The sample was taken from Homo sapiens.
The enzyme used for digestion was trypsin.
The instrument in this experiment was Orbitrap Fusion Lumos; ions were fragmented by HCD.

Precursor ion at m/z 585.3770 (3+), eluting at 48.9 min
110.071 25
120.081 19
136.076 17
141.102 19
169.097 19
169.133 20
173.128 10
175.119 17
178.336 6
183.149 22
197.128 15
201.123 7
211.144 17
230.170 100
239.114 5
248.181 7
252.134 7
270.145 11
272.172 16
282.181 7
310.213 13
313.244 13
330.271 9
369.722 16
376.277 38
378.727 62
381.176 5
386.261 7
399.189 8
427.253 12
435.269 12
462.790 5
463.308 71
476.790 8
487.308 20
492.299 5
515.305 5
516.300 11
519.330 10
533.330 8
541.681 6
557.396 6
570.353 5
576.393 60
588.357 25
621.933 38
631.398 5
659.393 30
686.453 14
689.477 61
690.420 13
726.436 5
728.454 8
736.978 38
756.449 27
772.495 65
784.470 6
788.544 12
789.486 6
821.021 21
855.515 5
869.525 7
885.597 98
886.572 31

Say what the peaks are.
376.277 = y1 +K(tmt) | 463.308 = y2 +S | 576.393 = y3 +L | 689.477 = y4 +L | 788.544 = y5 +V | 885.597 = y6 +P | 621.933 = y7 2+ +K(tmt) | 686.453 = y8 2+ +E | 736.978 = y9 2+ +T | 772.495 = y10 2+ +A | 821.021 = y11 2+ +P | 211.144 = b2 +LP | 282.181 = b3 +A | 869.525 = b6 +TEK(tmt) | 435.269 = b6 2+ | 533.330 = b8 2+ +PV | 386.261 = y5-NH3 2+ | 183.149 = a2 | 141.102 = internal PA-CO | 169.097 = internal PA | 169.133 = internal PV-CO | 173.128 = internal LS-CO | 197.128 = internal PV | 201.123 = internal LS | 252.134 = internal PAT-H2O | 270.145 = internal PAT | 310.213 = internal PVL | 399.189 = internal PATE | 487.308 = internal EK(tmt) | 588.357 = internal TEK(tmt) | 659.393 = internal ATEK(tmt) | 756.449 = internal PATEK(tmt) | 230.170 = cleaved tag

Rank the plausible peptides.
LPATEK(tmt)PVLLSK(tmt)
Probability: 0.99
Close rivals: none in contention

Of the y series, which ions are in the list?
y1, y2, y3, y4, y5, y6, y7, y8, y9, y10 and y11.